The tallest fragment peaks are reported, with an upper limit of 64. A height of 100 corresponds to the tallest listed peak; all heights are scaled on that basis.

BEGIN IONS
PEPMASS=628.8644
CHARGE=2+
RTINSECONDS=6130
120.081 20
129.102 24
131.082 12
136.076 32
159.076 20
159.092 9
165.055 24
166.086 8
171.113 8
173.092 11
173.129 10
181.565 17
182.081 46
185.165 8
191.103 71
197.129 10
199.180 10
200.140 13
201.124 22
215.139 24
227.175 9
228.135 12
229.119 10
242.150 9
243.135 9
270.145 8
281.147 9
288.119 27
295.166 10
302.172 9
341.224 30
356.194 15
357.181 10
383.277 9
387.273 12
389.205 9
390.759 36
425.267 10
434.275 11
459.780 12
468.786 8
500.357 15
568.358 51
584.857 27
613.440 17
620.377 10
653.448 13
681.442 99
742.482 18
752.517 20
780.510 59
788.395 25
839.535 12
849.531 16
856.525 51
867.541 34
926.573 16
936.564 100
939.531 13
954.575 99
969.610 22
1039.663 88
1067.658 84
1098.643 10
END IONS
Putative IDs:
  SAEINEIIRVL - fairly confident
Mods: none; Explained intensity: 13%; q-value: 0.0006; Organism: Homo sapiens; Measured neutral mass: 1255.714 Da; Termini: one end was not made by the enzyme; Stretches of unproven order: S1-A2, R9-L11
Fragment matches: 131.082 [a2], 159.076 [b2], 288.119 [b3], 387.273 [y3], 500.357 [y4], 613.440 [y5], 742.482 [y6], 856.525 [y7], 969.610 [y8], 1098.643 [y9]

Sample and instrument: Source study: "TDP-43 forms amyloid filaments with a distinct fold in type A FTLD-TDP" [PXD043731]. Species of origin: Homo sapiens. Protease: chymotrypsin. The instrument was Orbitrap Eclipse, and the fragmentation method was HCD.